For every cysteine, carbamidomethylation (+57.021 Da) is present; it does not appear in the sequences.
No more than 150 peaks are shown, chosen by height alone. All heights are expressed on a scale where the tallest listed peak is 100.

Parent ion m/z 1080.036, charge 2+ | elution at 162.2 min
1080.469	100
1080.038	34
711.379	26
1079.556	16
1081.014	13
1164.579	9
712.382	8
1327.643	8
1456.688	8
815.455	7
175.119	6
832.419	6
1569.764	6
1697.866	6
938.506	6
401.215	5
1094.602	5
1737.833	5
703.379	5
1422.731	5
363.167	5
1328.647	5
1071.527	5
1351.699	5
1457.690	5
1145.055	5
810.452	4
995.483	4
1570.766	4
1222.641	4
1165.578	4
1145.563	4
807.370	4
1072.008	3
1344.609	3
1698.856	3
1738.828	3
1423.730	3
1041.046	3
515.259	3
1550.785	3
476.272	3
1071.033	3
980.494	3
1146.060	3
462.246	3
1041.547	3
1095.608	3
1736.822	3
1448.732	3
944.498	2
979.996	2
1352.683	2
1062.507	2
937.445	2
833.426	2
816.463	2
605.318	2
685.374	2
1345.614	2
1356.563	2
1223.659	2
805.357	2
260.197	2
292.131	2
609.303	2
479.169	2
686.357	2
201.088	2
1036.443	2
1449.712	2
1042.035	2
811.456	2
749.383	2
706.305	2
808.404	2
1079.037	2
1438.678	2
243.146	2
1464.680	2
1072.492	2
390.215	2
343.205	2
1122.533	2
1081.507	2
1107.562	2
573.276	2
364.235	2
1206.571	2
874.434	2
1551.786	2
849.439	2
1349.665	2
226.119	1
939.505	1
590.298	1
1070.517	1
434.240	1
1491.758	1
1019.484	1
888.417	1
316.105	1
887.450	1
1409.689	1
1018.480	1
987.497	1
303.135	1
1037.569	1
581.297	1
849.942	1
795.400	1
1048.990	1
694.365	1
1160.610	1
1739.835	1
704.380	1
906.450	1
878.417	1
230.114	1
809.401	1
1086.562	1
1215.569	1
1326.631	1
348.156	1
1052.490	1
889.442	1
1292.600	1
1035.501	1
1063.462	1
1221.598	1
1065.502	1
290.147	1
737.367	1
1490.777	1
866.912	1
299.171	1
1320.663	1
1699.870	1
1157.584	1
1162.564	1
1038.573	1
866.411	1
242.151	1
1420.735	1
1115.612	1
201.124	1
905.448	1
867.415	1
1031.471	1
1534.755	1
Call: AEFNKLEYGYEPIESELK - very strong, 99%
Mods: none
Cleavages seen: 13 of 17
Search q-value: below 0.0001
Precursor neutral mass: 2158.057 Da
Residues whose order the peaks leave open: A1-E2, P12-I13, S15-E16, L17-K18
Peak annotations: b2 = 201.09 | y2 = 260.20 | b3 = 348.16 | internal FNK = 390.22 | y4 = 476.27 | b5-NH3 = 573.28 | b5 = 590.30 | y5 = 605.32 | b6-H2O = 685.37 | b6-NH3 = 686.36 | b6 = 703.38 | b6 13C = 704.38 | y7 = 815.46 | y7 13C = 816.46 | b7 = 832.42 | b7 13C = 833.43 | y14²⁺ = 849.44 | y14²⁺ 13C = 849.94 | y15²⁺ = 906.45 | y8 = 944.50 | y16²⁺ = 980.00 | y16²⁺ 13C = 980.49 | b8 = 995.48 | y17-H2O²⁺ = 1035.50 | b9 = 1052.49 | precursor-H2O²⁺ = 1071.03 | precursor-NH3²⁺ = 1071.53 | precursor²⁺ = 1080.04 | y9 = 1107.56 | y10 = 1164.58 | y10 13C = 1165.58 | b10 = 1215.57 | y11 = 1327.64 | y11 13C = 1328.65 | b11 = 1344.61 | b11 13C = 1345.61 | y12-H2O = 1438.68 | y12 = 1456.69 | y12 13C = 1457.69 | y13 = 1569.76 | y13 13C = 1570.77 | y14 = 1697.87 | y14 13C = 1698.86 | y14 13C2 = 1699.87

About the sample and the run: Sample details: organism: Synechococcus; treatment: cyanophage infection. enzyme=trypsin. Instrument: Q Exactive, HCD.